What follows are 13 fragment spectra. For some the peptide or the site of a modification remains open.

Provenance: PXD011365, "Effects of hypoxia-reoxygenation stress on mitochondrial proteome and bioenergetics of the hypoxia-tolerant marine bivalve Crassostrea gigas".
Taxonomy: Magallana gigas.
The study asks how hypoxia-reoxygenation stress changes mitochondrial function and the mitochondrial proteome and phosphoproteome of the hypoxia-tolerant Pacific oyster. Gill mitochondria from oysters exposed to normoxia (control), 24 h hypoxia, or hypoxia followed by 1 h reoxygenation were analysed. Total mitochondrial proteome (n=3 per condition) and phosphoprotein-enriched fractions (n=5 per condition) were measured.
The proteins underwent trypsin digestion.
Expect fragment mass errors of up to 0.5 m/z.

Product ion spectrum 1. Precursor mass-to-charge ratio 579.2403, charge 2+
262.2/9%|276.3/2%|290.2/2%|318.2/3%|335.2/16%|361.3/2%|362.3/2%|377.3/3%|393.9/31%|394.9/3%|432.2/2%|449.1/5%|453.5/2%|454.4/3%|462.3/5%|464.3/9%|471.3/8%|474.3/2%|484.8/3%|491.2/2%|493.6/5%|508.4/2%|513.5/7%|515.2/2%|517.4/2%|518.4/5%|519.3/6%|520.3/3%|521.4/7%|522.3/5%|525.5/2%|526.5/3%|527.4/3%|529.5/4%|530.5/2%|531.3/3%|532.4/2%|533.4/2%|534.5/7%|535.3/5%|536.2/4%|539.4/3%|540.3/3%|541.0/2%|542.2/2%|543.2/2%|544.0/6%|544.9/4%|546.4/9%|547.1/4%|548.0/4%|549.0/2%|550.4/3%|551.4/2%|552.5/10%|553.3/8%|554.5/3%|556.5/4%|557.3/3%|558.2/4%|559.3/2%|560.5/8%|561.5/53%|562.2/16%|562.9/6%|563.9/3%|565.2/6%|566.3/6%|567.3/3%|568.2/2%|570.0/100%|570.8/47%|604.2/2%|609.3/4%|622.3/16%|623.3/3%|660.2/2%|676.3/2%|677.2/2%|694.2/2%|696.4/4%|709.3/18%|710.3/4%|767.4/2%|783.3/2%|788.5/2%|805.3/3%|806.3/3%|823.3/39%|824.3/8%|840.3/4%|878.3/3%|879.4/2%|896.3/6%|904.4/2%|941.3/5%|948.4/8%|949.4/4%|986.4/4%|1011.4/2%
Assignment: NGYNSGTSDSR (prob. 90%)
Precursor mass error: -7.3 ppm
Share of listed intensity explained: 38%
Explained peaks:
ion	m/z
y2	262.2
y3	377.3
y4	464.3
y6	622.3
y7	709.3
y8	823.3
y9	986.4
b3	335.2
b4	449.1
b5	536.2
b7	694.2
b9	896.3
y8-H2O	805.3
y8-NH3	806.3
b3-NH3	318.2
b4-NH3	432.2
b7-H2O	676.3
b9-H2O	878.3
p-H2O 2+	570.0
y6 isotope	623.3
y7 isotope	710.3
y8 isotope	824.3

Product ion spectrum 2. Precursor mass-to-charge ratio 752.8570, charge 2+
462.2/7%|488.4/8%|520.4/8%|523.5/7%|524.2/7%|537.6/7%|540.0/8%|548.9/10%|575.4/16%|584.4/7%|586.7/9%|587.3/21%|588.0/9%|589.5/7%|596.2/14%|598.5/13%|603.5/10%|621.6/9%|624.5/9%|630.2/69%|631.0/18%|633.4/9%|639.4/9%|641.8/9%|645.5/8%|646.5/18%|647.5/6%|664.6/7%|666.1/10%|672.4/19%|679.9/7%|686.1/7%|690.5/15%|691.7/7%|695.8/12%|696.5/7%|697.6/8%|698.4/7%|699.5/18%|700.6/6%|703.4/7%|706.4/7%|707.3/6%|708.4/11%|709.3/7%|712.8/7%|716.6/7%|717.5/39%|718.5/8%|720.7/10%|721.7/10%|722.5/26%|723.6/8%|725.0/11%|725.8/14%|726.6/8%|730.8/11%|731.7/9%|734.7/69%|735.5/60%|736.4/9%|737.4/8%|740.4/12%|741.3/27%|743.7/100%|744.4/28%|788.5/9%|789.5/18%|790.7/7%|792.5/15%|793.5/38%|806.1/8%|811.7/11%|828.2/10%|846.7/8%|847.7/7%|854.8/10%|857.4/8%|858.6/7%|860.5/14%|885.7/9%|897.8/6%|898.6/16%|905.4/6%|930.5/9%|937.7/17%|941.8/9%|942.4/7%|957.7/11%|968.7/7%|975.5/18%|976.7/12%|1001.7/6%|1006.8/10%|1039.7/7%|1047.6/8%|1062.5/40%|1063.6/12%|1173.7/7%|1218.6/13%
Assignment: unassigned

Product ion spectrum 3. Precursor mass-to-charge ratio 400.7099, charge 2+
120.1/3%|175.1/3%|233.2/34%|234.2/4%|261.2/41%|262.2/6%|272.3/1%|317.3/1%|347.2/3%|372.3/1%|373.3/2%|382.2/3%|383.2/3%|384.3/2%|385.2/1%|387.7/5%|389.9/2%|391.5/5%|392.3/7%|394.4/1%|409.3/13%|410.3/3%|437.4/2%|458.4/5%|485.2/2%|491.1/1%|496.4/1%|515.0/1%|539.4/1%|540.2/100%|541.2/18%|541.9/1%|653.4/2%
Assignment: unknown

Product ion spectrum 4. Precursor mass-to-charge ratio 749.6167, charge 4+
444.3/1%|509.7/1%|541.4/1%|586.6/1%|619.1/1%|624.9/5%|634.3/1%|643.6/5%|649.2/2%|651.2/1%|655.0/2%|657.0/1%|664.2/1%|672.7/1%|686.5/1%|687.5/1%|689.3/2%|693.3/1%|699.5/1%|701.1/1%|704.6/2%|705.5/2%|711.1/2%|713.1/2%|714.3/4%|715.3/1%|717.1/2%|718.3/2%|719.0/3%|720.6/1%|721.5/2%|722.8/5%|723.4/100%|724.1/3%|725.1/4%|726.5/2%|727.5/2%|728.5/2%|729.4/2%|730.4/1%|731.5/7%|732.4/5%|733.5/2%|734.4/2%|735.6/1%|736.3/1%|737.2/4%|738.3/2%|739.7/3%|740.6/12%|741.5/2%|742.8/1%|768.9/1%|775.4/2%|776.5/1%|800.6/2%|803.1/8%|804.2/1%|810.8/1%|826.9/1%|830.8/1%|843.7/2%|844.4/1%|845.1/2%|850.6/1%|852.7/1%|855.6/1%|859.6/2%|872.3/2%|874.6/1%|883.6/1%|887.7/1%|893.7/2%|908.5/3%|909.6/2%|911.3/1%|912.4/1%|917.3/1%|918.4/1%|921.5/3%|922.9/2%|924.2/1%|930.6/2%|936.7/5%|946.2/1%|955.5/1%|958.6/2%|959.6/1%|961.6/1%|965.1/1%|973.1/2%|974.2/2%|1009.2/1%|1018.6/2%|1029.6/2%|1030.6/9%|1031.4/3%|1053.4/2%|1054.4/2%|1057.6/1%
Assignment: unassigned

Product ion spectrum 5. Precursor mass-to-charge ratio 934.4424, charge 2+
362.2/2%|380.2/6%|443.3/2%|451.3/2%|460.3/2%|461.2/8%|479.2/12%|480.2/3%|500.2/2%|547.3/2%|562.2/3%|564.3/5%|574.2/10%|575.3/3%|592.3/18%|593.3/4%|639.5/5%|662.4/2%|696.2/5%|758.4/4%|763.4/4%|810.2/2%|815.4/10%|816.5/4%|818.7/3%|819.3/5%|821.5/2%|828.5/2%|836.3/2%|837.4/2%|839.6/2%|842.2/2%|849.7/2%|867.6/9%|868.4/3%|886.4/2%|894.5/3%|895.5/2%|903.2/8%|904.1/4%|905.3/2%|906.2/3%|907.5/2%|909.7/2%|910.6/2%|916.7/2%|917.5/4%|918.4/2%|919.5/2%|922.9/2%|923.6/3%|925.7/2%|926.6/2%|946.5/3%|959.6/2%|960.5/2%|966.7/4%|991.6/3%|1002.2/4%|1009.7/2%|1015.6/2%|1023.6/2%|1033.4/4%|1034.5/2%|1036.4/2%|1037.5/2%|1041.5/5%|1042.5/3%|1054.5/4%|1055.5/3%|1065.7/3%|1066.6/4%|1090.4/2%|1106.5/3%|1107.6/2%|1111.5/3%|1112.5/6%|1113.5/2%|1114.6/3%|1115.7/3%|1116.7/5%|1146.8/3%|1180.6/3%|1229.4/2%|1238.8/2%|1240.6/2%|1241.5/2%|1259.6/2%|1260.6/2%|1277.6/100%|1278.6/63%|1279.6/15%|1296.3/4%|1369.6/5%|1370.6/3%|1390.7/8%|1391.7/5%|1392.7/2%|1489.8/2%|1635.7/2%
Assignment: unassigned

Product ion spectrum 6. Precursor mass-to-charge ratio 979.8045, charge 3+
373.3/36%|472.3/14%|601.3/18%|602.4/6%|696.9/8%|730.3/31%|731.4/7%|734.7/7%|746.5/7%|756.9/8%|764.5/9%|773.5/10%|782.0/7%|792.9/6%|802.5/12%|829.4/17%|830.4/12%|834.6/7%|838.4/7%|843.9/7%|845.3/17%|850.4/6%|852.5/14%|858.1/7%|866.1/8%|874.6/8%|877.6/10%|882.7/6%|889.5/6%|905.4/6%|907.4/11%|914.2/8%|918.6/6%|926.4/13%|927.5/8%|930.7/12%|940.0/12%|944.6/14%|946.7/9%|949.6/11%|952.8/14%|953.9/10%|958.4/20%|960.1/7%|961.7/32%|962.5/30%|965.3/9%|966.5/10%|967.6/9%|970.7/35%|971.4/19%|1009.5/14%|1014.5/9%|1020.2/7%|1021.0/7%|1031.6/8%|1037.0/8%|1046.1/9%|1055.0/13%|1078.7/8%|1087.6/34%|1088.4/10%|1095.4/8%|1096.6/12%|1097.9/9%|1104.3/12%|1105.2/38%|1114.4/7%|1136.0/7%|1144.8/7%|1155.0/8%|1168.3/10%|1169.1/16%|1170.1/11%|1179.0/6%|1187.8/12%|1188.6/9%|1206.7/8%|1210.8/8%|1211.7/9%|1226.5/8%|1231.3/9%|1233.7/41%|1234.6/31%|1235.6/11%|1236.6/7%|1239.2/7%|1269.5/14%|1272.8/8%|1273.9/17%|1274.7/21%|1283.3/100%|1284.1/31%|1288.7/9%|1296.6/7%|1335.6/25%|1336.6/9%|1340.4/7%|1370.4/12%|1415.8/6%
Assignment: no confident match

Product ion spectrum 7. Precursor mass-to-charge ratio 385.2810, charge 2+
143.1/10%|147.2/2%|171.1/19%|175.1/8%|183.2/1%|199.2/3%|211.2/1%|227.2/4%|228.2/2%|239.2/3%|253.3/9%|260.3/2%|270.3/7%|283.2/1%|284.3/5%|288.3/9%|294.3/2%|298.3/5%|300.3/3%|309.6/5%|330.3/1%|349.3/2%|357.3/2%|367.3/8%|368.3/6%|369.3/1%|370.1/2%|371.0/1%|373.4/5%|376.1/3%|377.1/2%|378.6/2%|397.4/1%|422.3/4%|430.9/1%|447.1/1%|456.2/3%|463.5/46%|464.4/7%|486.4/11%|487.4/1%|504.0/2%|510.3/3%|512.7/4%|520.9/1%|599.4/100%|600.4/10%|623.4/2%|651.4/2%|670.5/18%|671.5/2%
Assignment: VALILIK (prob. 90%)
Precursor mass error: +0.2 ppm
Share of listed intensity explained: 54%
Explained peaks:
ion	m/z
y2	260.3
y3	373.4
y4	486.4
y5	599.4
y5 2+	300.3
y6	670.5
b2	171.1
b3	284.3
b5	510.3
b6	623.4
a2	143.1
y4 isotope	487.4
y5 isotope	600.4
y6 isotope	671.5

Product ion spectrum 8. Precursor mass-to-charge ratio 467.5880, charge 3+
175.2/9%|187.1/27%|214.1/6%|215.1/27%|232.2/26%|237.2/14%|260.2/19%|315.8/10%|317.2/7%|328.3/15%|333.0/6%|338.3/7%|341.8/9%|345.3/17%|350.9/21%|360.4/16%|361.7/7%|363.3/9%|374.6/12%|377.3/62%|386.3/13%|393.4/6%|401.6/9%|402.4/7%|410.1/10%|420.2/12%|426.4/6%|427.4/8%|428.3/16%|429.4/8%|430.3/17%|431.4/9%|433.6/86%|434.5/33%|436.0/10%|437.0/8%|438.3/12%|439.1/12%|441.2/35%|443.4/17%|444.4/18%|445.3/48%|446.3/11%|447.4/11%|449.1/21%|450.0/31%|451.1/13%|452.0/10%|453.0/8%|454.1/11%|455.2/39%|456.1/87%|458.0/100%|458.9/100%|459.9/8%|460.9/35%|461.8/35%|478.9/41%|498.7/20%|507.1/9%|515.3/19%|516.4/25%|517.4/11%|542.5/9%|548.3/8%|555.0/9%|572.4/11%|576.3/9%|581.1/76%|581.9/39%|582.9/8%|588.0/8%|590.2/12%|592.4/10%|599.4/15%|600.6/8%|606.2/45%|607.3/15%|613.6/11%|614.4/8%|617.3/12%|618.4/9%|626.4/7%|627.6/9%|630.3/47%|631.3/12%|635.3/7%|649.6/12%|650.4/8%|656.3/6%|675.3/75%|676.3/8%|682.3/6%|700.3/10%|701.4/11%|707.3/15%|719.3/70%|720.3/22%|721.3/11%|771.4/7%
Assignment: RLEEATANAGAVAK (prob. 90%)
Precursor mass error: +0.2 ppm
Share of listed intensity explained: 17%
Explained peaks:
ion	m/z
y3	317.2
y5	445.3
y6	516.4
y7	630.3
y7 2+	315.8
y8	701.4
b5	599.4
b6	700.3
b7	771.4
b7 2+	386.3
b8 2+	443.4
b9 2+	478.9
b12 2+	592.4
y5-H2O	427.4
b6-H2O	682.3
p-H2O 3+	461.8
y5 isotope	446.3
y6 isotope	517.4
y7 isotope	631.3

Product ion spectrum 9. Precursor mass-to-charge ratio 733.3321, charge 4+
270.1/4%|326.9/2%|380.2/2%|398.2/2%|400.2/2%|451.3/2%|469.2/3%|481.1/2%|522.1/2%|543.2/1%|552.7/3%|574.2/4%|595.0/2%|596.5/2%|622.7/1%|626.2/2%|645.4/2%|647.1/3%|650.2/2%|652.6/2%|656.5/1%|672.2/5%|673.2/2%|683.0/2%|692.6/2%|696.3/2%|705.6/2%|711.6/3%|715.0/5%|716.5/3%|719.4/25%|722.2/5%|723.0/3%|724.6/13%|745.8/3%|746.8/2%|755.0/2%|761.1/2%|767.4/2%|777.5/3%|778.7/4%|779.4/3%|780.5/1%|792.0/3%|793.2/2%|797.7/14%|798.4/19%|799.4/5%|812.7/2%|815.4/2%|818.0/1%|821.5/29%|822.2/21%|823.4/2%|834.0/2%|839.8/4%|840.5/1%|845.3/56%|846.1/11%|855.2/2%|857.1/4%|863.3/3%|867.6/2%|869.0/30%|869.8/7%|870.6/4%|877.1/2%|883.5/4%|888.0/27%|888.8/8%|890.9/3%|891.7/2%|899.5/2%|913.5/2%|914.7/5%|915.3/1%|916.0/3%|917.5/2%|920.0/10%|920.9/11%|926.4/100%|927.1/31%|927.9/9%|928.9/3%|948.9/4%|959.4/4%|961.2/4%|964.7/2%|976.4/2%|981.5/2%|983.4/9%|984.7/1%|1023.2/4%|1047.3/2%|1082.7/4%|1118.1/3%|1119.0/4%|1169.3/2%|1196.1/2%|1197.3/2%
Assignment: no peptide assigned

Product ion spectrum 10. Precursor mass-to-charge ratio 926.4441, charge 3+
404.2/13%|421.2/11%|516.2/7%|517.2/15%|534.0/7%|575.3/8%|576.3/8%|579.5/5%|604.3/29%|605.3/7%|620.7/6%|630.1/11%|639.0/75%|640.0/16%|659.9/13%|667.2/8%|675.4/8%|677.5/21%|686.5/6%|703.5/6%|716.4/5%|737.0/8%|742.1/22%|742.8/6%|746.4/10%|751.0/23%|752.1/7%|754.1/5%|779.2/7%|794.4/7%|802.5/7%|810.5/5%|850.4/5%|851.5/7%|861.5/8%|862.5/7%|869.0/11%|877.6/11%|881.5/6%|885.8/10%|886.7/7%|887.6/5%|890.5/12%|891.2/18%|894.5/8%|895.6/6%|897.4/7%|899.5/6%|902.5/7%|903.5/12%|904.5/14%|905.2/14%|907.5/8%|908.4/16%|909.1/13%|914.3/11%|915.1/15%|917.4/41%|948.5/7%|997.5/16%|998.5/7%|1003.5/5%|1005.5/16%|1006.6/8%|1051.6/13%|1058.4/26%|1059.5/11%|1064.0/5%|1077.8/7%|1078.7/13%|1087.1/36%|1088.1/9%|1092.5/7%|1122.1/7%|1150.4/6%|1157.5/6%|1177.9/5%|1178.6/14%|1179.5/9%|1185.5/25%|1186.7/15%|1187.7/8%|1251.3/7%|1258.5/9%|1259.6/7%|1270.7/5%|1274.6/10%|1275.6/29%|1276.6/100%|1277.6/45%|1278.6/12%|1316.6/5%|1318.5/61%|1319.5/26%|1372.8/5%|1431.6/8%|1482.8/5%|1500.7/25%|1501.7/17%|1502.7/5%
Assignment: unknown

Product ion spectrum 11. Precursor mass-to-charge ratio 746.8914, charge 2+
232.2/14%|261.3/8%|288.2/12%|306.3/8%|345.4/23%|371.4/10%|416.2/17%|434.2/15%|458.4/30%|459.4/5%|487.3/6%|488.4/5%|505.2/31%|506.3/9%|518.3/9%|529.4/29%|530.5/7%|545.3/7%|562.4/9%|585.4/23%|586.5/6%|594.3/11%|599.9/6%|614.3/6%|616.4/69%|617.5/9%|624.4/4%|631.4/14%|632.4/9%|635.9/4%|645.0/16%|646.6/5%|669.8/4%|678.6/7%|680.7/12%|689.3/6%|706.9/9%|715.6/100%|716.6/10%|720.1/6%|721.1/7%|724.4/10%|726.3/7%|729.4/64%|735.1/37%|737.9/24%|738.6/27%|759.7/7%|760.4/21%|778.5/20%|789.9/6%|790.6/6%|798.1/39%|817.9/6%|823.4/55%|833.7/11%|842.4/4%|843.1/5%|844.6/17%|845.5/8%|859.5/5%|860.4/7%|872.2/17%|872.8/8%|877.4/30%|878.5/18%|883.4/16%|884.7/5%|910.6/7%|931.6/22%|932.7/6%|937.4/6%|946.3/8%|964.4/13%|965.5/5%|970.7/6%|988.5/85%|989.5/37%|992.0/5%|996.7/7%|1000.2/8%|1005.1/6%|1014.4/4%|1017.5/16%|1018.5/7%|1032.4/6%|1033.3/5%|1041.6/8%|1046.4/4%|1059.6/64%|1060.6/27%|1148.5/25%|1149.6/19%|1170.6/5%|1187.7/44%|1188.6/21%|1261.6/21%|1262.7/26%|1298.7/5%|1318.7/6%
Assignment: unknown

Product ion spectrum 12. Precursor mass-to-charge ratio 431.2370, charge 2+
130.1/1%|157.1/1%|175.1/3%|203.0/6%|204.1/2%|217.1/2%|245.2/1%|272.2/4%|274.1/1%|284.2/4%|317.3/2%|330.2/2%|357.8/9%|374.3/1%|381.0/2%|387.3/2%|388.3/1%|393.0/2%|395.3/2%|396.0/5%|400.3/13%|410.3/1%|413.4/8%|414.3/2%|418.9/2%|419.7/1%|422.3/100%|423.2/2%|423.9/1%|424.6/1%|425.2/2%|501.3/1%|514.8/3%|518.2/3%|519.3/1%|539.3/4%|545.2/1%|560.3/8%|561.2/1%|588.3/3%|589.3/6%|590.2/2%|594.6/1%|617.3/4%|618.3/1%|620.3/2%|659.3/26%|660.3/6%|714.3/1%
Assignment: TTVQDLGK (prob. 70%)
Explained peaks:
ion	m/z
y3	317.3
y5	560.3
y6	659.3
y6 2+	330.2
b2	203.0
b3-H2O	284.2
a2	175.1
p-H2O 2+	422.3
y5 isotope	561.2
y6 isotope	660.3

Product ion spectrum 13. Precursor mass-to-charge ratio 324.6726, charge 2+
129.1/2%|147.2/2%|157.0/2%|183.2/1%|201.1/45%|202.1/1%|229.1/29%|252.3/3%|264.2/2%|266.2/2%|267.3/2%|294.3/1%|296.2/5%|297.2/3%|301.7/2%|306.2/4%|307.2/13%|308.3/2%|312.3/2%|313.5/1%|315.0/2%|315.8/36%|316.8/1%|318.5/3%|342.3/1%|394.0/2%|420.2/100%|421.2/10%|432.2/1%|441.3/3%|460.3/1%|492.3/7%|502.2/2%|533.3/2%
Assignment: no confident match